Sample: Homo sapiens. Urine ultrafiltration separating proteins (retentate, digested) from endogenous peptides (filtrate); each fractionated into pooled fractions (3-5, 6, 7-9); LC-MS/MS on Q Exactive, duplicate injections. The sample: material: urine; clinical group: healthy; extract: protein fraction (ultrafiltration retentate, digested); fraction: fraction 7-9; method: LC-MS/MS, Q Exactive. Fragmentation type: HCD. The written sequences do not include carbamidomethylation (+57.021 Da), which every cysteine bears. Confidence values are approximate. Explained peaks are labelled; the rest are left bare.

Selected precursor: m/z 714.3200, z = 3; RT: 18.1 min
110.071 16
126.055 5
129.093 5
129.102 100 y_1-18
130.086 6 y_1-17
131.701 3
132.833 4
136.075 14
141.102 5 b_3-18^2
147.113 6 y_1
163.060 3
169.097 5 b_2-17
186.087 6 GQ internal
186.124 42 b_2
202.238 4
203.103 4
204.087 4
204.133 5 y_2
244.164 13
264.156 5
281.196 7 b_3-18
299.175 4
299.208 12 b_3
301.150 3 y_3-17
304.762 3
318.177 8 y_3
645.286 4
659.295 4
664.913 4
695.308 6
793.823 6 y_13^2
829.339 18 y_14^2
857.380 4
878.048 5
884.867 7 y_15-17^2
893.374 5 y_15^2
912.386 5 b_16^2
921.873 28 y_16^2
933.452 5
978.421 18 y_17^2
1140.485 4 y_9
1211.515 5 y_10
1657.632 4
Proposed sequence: GKLGQASCQADEFRCDNGK
Confidence in the match: 0.99
Close rivals: none close
Formula: C85H137N29O32S2 | Monoisotopic mass: 2139.9426 Da | Intensity explained: 71% | Bond coverage: 10 of 18 | Precursor neutral mass: 2139.938 Da | Order not fixed by the main ion series: G1-K2, S7-Q9, D11-D16